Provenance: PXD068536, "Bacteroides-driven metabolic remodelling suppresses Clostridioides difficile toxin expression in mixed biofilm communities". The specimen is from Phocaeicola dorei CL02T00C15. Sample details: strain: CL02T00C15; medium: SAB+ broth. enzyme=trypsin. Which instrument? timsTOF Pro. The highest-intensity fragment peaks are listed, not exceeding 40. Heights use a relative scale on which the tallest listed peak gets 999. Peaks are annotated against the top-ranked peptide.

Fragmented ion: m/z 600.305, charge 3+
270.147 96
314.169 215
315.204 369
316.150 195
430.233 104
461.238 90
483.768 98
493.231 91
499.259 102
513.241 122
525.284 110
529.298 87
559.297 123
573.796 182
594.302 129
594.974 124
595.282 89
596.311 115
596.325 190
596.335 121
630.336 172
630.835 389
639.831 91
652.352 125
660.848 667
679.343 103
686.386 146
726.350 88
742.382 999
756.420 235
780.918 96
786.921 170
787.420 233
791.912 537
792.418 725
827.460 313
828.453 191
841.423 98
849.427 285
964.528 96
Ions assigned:
y14 2+ 742.38
y15 2+ isotope 792.42
y13 2+ 660.85
y15 2+ 791.91
y3 315.20
y9 827.46
y16 2+ 849.43
y8 756.42
int VVD 314.17
b3 316.15
y12 2+ 596.33
parent-H2O 3+ 594.30
b9-H2O 2+ 513.24
y4 430.23
y10 964.53
y5 529.30
Best candidate: TDVYENLHAAGVVDPAK
Assignment confidence: 99%
Chemical formula: C79H123N21O27; Monoisotopic mass: 1797.8897 Da; Share of listed intensity explained: 62%; Source protein: Chaperonin GroEL (groL, A0AA95HUB2); Protein's organism: Phocaeicola dorei